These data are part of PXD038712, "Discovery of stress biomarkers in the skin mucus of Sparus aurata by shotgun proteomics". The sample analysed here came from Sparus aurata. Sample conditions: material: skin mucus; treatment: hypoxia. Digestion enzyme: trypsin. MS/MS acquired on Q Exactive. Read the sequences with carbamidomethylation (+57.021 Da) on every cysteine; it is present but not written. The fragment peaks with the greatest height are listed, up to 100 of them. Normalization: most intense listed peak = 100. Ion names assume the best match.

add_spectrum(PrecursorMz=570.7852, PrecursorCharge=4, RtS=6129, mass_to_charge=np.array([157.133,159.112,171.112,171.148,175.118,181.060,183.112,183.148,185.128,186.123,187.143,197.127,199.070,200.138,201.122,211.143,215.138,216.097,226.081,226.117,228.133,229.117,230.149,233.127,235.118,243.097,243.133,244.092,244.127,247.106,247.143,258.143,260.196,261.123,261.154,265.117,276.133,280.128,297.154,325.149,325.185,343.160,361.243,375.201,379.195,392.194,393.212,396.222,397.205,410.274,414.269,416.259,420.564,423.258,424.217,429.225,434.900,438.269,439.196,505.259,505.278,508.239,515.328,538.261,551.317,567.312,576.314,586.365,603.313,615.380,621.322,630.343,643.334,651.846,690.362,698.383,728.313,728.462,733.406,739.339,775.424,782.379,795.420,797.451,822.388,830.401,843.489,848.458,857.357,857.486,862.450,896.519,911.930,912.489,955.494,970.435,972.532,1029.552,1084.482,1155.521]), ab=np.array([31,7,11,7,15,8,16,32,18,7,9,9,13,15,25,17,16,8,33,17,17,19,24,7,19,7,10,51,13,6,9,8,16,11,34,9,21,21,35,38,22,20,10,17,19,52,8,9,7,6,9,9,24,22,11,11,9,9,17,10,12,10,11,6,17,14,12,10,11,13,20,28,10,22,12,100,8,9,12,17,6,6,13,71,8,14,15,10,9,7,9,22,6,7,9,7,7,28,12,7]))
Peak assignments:
  261.154 y2
  392.194 y3
  505.278 y4
  576.314 y5
  690.362 y6
  830.401 y14++
  911.930 y15++
  229.117 b2
  621.322 b5
  739.339 b12++
  244.127 y2-NH3
  603.313 b5-H2O
  201.122 a2
Best match: LDTKYPYVCHAELNAIMNK (prob. 99%)
Mods: only the fixed ones | Formula: C101H158N26O30S2 | Error: +1.7 ppm | Share of listed intensity explained: 15% | Backbone bonds with an ion: 9 of 18